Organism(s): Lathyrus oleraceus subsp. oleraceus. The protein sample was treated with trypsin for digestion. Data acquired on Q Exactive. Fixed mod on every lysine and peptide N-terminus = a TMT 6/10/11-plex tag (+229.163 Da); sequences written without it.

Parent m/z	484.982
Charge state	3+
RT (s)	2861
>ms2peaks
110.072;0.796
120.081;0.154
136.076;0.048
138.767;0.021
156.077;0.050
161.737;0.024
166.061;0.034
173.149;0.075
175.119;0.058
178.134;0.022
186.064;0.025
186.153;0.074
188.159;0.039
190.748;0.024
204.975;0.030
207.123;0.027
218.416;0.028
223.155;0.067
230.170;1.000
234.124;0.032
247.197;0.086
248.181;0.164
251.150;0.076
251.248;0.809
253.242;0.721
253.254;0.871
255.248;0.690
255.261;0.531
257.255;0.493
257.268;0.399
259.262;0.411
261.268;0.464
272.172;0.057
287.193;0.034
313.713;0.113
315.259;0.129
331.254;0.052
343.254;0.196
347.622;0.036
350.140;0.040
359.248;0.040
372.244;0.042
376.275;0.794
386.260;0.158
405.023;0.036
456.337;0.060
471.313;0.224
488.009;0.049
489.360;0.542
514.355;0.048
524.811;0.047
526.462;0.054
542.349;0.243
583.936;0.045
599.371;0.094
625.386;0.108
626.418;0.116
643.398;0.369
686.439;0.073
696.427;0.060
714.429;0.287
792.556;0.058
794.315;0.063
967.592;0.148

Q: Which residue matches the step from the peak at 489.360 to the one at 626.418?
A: Between the peaks lies a gap of 137.058, matching histidine (H), for which the residue mass is 137.059.

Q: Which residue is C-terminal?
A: Lysine, K.

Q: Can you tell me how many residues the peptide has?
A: Number of residues: 9.

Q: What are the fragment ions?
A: 376.28: y_1+; 489.36: y_2+; 626.42: y_3+; 313.71: y_3++; 343.25: b_1+; 471.31: b_2+; 542.35: b_3+; 643.40: b_4+; 714.43: b_5+; 359.25: y_1-NH3+; 625.39: b_4-H2O+; 696.43: b_5-H2O+; 315.26: a_1+; 514.36: a_3+; 686.44: a_5+; 110.07: immonium H; 230.17: intact tag

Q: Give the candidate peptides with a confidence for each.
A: LQATALHLK
Confidence: 0.99

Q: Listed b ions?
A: b1, b2, b3, b4 and b5.